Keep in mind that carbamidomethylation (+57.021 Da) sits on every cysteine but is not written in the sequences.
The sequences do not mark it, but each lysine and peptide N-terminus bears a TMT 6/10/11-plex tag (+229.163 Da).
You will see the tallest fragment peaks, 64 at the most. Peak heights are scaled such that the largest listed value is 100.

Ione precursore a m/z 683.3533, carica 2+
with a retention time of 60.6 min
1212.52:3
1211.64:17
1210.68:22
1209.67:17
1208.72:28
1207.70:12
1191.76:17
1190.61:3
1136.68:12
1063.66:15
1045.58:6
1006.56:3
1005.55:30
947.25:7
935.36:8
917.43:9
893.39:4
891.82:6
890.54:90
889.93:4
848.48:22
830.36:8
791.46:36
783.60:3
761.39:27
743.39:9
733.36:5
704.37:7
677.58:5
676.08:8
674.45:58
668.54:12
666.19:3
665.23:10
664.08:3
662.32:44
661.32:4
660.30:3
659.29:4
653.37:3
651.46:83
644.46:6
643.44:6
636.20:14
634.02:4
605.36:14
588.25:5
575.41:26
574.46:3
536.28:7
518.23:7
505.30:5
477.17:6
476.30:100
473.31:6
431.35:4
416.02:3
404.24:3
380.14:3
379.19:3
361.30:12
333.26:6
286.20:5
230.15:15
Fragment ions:
286.20	y2-NH3
333.26	a1
361.30	b1
431.35	y3
476.30	b2
477.17	b2 13C
518.23	y4
575.41	b3
588.25	y5-NH3
605.36	y5
644.46	b4-H2O
662.32	b4
674.45	p-H2O^2+
704.37	y6
743.39	b5-H2O
761.39	b5
791.46	y7
848.48	b6
890.54	y8
917.43	b7-H2O
1005.55	y9
1006.56	y9 13C
1045.58	b8-H2O
1063.66	b8
1191.76	b9
Peptide call: MDVSVSSQQR 99%
PTMs: only the fixed ones
Elemental formula: C52[13C]4H97N16[15N]O20S
Matched intensity: 60%
Backbone bonds with an ion: 9 of 9
Organism: Paratrimastix pyriformis

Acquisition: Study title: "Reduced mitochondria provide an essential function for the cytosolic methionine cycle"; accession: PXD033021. Source species: Paratrimastix pyriformis. The digesting enzyme was trypsin. The mass spectrometer used was Orbitrap Fusion, with CID as the fragmentation method. Fragments were measured at unit resolution, so match them within 0.5 m/z.